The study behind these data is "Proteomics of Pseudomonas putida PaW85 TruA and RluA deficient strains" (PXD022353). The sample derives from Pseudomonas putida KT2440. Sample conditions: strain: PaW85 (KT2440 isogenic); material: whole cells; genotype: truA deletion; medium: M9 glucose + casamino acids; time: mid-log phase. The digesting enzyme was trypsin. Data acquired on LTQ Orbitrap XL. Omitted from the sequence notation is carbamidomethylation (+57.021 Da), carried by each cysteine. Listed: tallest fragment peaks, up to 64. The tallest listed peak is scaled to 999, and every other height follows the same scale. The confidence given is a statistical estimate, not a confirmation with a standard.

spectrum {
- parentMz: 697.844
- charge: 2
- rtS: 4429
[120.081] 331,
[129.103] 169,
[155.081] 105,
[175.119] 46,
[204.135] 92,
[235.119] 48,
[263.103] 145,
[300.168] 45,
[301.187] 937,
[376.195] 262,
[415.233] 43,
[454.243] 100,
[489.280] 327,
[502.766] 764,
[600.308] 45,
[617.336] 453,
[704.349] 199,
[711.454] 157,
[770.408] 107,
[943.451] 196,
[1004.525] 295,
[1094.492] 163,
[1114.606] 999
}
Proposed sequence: GAFDPHNQLNPGK
Est. probability: 0.99
Formula: C61H91N19O19
Calculated mass: 1393.6739 Da
Source protein: D-2-hydroxyglutarate dehydrogenase (ydiJ, Q88EH0)
Location: 520-532
Organism: Pseudomonas putida
Residues the ladder does not order: G1-D4, N7-L9, G12-K13
Peak annotations: 120.08 is immonium F; 129.10 is y1-H2O; 155.08 is internal-PG; 204.14 is y2; 235.12 is internal-PH; 263.10 is internal-FD; 301.19 is y3; 415.23 is y4; 454.24 is y8++; 502.77 is y9++; 704.35 is internal-PHNQLN; 770.41 is y7; 1004.53 is y9; 1094.49 is b10